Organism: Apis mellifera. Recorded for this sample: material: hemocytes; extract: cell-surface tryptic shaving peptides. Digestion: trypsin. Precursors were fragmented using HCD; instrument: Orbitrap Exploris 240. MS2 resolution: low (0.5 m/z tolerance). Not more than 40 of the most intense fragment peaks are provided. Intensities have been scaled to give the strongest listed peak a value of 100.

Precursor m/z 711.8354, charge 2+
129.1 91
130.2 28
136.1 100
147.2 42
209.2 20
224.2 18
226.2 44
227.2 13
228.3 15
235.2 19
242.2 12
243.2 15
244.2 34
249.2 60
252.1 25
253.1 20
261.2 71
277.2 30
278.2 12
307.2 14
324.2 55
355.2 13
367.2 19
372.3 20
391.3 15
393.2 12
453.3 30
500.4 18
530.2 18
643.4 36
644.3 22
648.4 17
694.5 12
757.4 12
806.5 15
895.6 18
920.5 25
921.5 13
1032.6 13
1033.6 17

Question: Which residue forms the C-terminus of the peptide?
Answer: Lysine, symbol K.

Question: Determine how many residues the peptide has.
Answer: Number of residues: 11.

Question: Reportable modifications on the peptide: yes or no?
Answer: Modifications to report: none.

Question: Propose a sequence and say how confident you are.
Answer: YLNHDYNLENK (prob. 0.99)

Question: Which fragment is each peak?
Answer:
- y1-H2O, 129.1
- y1, 147.2
- y2-H2O, 243.2
- y2-NH3, 244.2
- a2, 249.2
- y2, 261.2
- b2, 277.2
- y3-H2O, 372.3
- b3, 391.3
- a4, 500.4
- b5, 643.4
- b6, 806.5
- y7, 895.6
- b7, 920.5
- b7 iso1, 921.5
- y8, 1032.6
- b8, 1033.6